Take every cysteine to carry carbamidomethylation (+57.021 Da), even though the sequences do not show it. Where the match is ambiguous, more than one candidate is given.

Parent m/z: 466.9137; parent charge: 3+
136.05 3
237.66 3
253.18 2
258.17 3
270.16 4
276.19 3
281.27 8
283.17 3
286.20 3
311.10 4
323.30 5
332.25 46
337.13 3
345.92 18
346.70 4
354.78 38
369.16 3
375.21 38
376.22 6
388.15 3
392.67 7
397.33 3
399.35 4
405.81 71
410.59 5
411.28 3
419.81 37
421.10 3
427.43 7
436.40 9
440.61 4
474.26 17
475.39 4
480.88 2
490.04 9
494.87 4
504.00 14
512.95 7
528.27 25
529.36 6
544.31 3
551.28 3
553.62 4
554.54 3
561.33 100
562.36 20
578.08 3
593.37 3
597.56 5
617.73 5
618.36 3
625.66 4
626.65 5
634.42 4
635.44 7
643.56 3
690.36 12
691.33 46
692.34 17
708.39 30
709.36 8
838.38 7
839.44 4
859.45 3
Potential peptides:
1) IREEYFSVVEK | 99%
Precursor mass error: +0.1 ppm | Bond coverage: 8 of 10 | From protein: 5'-nucleotidase (ushA, Q5ZZQ6) | Location: 55-65 | Order taken from the database: I1-R2, E10-K11
Annotation:
imm(Y): 136.05
b2-NH3: 253.18
y2-H2O: 258.17
b2: 270.16
y2: 276.19
y5++: 281.27
y6-H2O++ or b5++: 345.92
y6++: 354.78
y3: 375.21
y3 iso1: 376.22
b3: 399.35
b6++: 419.81
y7++: 436.40
y4: 474.26
y4 iso1: 475.39
b8-H2O++: 504.00
b4: 528.27
b4 iso1: 529.36
y5: 561.33
y6-H2O: 690.36
b5: 691.33
b5 iso1: 692.34
y6: 708.39
y6 iso1: 709.36
b6: 838.38
b6 iso1: 839.44

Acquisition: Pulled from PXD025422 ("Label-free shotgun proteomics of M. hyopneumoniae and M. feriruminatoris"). Species listed for the study: Mesomycoplasma hyopneumoniae 232 and Mycoplasma feriruminatoris. Sample details: strain: 232; material: cells; medium: Hayflick medium without glucose with 0.5% sodium pyruvate; time: 48 h growth. Protease: trypsin. MS2 spectra: CID, acquired on LTQ Orbitrap Velos. Fragments were measured at unit resolution, so match them within 0.5 m/z.